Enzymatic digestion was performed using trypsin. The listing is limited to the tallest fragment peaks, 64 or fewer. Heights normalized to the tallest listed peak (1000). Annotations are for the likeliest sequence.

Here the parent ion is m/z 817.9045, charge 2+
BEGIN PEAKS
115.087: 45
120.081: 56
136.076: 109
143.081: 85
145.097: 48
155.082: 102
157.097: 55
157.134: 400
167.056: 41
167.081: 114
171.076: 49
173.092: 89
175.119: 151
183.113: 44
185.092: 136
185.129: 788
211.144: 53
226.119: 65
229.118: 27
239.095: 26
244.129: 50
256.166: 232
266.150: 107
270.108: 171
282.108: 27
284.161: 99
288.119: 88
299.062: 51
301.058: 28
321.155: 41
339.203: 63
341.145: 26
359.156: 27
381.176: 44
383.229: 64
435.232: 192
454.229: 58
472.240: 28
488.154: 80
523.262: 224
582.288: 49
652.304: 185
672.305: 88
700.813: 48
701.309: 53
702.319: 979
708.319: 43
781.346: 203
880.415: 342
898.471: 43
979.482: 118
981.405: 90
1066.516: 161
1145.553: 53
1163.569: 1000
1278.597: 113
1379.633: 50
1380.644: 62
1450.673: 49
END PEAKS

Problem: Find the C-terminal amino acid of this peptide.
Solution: Arginine, i.e. R.

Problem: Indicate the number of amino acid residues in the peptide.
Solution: 16 residues in total.

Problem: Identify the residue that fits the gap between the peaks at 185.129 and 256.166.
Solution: The interval measures 71.037 and matches alanine (A), residue mass 71.037.

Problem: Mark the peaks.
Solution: {"175.12": "y(1) +R", "523.26": "y(5)", "652.30": "y(6) +E", "781.35": "y(7) +E", "880.42": "y(8) +V", "979.48": "y(9) +V", "1066.52": "y(10) +S", "1163.57": "y(11) +P", "582.29": "y(11)²⁺", "1278.60": "y(12) +D", "1379.63": "y(13) +T", "1450.67": "y(14) +A", "185.13": "b(2) +LA", "256.17": "b(3) +A", "472.24": "b(5) +TD", "321.16": "y(2)-NH3", "1145.55": "y(11)-H2O", "339.20": "b(4)-H2O", "454.23": "b(5)-H2O", "157.13": "a(2)", "115.09": "int(AA-CO)", "143.08": "int(AA)", "145.10": "int(AT-CO)", "155.08": "int(AT-H2O)", "157.10": "int(PS-CO)", "167.08": "int(PS-H2O)", "173.09": "int(AT)", "185.09": "int(PS)", "226.12": "int(AAT-H2O)", "229.12": "int(VE)", "244.13": "int(AAT)", "266.15": "int(PSV-H2O)", "270.11": "int(ATD-H2O)", "284.16": "int(PSV)", "288.12": "int(ATD)", "359.16": "int(AATD)", "383.23": "int(PSVV)", "136.08": "imm. Y", "1380.64": "y(13) M+1"}

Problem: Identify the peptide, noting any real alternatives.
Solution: LAATDPSVVEEGGAYR
Confidence: 99%

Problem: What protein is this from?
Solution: Lipocalin/cytosolic fatty-acid binding domain-containing protein (Paepl1, A0A8I6GKL6), residues 43 to 58.

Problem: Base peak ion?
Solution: The ion at m/z 1163.569 is y(11), corresponding to the last 11 residues (PSVVEEGGAYR), charge 1+.

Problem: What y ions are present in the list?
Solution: y1, y5, y6, y7, y8, y9, y10, y11, y12, y13 and y14.

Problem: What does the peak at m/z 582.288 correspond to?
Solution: m/z 582.288 represents y(11)²⁺, namely the last 11 residues (PSVVEEGGAYR), charge 2+.